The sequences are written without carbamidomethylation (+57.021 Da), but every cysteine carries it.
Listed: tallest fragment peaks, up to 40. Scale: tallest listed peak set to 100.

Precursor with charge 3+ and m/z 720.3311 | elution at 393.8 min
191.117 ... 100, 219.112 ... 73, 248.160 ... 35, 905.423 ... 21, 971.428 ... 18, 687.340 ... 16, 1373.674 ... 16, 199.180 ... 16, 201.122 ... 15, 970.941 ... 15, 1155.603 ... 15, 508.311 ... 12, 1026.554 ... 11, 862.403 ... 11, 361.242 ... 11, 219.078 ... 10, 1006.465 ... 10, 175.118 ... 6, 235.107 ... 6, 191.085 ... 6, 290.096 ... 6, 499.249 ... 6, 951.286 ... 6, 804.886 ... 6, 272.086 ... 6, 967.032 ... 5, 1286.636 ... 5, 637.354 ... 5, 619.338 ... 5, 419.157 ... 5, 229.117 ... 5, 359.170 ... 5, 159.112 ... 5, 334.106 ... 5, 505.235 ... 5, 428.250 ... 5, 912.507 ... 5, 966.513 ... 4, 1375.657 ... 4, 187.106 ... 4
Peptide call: FAMSDSFSMENFKEFLTK 0.99
Chemical formula: C98H143N21O30S2
Theoretical neutral mass: 2157.9751 Da
From protein: Protein disulfide-isomerase (TRIADDRAFT_63251, B3RSE4)
Observed mass: 2157.971 Da
Order taken from the database: S4-F7, F12-K13, T17-K18
Matched peaks: [(191.117, "a2"), (219.112, "b2"), (248.160, "y2"), (905.423, "y15^2"), (687.340, "y11^2"), (1373.674, "y11"), (970.941, "y16^2"), (1155.603, "y9"), (508.311, "y4"), (1026.554, "y8"), (361.242, "y3"), (219.078, "internal MS"), (1006.465, "y17^2"), (235.107, "internal SF"), (191.085, "internal MS-CO"), (290.096, "internal SDS"), (272.086, "internal SDS-H2O"), (1286.636, "y10"), (637.354, "y5"), (619.338, "y5-H2O"), (334.106, "internal MSD"), (912.507, "y7")]

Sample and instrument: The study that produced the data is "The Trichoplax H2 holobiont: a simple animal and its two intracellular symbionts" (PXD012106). The sample was sourced from Trichoplax sp. H2. Conditions of this sample: material: whole animals. The protease used was trypsin. The spectra come from Q Exactive, and fragmentation was by HCD.